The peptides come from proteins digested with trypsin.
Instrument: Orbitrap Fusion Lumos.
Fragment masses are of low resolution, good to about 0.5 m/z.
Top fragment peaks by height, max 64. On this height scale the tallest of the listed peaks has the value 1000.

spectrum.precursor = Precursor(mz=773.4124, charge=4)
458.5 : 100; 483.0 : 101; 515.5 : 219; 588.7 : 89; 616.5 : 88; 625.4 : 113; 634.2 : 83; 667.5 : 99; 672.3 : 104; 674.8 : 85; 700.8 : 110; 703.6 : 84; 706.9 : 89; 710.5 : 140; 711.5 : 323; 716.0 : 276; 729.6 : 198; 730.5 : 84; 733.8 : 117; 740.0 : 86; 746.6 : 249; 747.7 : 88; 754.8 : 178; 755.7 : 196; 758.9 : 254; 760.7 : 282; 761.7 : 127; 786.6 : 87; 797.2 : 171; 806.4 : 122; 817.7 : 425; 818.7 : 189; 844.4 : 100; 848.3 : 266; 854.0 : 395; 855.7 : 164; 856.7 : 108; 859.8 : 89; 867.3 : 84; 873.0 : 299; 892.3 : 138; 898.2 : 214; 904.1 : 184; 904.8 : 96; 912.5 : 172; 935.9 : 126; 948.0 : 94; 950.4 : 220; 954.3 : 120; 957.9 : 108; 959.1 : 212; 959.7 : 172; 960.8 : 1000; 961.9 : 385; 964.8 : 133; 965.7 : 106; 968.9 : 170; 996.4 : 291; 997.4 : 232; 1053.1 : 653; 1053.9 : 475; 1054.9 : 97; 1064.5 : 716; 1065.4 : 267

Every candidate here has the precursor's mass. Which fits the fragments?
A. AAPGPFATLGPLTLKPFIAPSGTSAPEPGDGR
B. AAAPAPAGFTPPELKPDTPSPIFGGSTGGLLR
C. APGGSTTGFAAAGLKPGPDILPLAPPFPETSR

It's B: AAAPAPAGFTPPELKPDTPSPIFGGSTGGLLR.

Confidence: 0.99
Peak identities: y_4 at 458.5, y_5 +G at 515.5, y_6 +T at 616.5, y_7 +S at 703.6, y_8 +G at 760.7, y_9 +G at 817.7, y_10 +F at 964.8, b_10 at 855.7, b_18++ at 867.3, b_22++ at 1064.5, y_8 isotope at 761.7, y_9 isotope at 818.7, b_10 isotope at 856.7